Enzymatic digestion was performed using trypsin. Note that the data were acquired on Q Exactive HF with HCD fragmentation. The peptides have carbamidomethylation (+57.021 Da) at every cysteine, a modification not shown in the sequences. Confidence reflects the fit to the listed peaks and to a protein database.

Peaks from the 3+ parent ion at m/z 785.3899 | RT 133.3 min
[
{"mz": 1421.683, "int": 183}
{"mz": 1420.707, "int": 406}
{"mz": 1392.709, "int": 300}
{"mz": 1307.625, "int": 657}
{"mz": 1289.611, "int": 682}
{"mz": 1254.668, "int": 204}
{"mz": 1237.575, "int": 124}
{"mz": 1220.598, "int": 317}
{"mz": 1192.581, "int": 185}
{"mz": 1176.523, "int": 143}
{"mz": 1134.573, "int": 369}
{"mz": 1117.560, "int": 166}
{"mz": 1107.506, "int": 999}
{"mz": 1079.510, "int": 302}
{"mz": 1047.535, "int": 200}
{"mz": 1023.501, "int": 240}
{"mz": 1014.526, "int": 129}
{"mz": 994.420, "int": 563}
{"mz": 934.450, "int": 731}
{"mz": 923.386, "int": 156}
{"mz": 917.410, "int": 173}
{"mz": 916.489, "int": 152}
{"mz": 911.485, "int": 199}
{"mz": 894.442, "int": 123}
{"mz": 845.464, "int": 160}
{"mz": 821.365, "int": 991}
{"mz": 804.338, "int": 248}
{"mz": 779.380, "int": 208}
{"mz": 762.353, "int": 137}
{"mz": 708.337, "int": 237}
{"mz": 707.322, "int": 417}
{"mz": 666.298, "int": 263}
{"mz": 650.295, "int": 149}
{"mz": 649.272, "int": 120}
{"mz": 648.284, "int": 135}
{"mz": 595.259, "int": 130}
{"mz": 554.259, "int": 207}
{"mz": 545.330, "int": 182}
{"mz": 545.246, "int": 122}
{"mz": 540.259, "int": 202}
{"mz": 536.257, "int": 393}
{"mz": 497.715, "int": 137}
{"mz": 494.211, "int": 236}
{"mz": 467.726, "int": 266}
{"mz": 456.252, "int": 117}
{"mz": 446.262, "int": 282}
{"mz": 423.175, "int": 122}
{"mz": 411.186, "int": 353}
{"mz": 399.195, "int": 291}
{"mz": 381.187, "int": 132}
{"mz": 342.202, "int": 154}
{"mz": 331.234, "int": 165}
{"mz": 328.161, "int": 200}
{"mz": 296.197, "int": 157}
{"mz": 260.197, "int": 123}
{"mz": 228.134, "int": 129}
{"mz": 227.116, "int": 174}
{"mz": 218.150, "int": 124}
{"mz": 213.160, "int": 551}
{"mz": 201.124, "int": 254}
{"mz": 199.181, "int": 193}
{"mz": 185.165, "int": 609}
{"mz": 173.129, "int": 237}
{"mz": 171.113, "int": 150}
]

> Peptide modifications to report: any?
No modification to report.

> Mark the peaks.
internal LS-CO at 173.129 | internal LS at 201.124 | y2+ at 227.116 | internal IN at 228.134 | y3+ at 328.161 | y4-H2O+ at 381.187 | y4+ at 399.195 | y8++ at 411.186 | internal NGNH at 423.175 | y9++ at 467.726 | b10++ at 497.715 | y5+ at 536.257 | b11-H2O++ at 545.246 | b11++ at 554.259 | y6+ at 650.295 | y7+ at 707.322 | prec-H2O+++ at 779.380 | y8-NH3+ at 804.338 | y8+ at 821.365 | b9+ at 923.386 | y9+ at 934.450 | b10+ at 994.420 | y10+ at 1047.535 | a11+ at 1079.510 | b11+ at 1107.506 | y11+ at 1134.573 | b12+ at 1220.598 | b13-H2O+ at 1289.611 | b13+ at 1307.625 | a14+ at 1392.709 | b14+ at 1420.707

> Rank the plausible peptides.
{"GDTSGAYRDALLSIINGNHATAH": 0.99}

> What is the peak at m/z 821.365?
m/z 821.365 is due to y8+, that is, the last 8 residues (NGNHATAH), charge 1+.

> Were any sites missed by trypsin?
The number of missed sites is 1: after R8.

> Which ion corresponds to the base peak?
What appears at m/z 1107.506 is b11+, namely the first 11 residues (GDTSGAYRDAL), charge 1+.